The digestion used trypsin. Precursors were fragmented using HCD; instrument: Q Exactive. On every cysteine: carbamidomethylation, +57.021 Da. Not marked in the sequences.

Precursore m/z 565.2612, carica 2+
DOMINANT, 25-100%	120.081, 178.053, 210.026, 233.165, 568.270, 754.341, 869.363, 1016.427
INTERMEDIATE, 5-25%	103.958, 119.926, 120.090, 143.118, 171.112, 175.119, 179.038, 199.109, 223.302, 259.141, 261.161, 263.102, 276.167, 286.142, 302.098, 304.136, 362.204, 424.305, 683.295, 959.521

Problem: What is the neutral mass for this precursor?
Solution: First m/z − 1.00728, then × 2: 1128.508 Da.

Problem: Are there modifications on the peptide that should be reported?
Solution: No, none to report.

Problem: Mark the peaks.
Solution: imm. F = 120.08 | y(1) = 175.12 | a(2) = 233.17 | y(2)-NH3 = 259.14 | b(2) = 261.16 | int. FD = 263.10 | y(2) = 276.17 | int. DAD = 302.10 | y(4) = 568.27 | y(5) = 683.30 | y(6) = 754.34 | y(7) = 869.36 | y(8) = 1016.43

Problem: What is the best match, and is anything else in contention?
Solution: LFDADYETR
Confidence: 0.99
Other contenders: none

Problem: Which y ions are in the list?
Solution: y1, y2, y4, y5, y6, y7 and y8.

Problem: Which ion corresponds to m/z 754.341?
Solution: The peak at m/z 754.341 is y(6): the last 6 residues (ADYETR), charge 1+.

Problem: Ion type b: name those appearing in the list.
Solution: b2.